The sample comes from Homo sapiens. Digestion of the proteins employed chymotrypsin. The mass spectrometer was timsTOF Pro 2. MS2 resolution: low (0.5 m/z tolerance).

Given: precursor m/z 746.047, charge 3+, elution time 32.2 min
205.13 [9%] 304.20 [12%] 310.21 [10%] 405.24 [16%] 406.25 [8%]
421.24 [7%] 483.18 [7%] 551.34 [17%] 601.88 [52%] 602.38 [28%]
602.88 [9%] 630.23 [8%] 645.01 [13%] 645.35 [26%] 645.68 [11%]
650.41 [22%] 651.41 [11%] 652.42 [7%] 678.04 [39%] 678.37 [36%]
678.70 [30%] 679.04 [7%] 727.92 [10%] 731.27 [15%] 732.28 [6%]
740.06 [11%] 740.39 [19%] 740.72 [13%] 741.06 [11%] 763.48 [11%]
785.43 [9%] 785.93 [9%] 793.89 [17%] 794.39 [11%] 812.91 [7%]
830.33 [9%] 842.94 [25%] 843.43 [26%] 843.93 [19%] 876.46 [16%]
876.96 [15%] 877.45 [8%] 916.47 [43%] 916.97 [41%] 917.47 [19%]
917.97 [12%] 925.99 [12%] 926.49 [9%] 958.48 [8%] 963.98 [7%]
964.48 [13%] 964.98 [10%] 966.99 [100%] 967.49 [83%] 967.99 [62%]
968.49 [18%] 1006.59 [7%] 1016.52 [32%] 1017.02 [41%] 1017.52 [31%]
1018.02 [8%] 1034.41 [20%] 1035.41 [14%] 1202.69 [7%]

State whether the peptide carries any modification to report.
Modifications to report: none.

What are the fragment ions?
b2 205.13
b3 304.20
y2 310.21
b4 405.24
y3-NH3 421.24
y4 551.34
y10²⁺ 601.88
y16³⁺ 645.35
y5 650.41
y5 M+1 651.41
y17³⁺ 678.04
y12²⁺ 727.92
prec-H2O³⁺ 740.39
y6 763.48
b14²⁺ 793.89
y14²⁺ 842.94
y15²⁺ 916.47
b17²⁺ 963.98
y16²⁺ 966.99
y8 1006.59
y17²⁺ 1017.02
b9 1034.41
b9 M+1 1035.41
y10 1202.69

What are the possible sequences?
{"GFVTFDDHDPVDKIVLQKY": 0.99}

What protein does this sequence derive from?
Heterogeneous nuclear ribonucleoproteins A2/B1 (HNRNPA2B1, P22626), residues 156 to 174.

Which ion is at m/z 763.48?
The signal at m/z 763.48 is annotated y6: the last 6 residues (IVLQKY), charge 1+.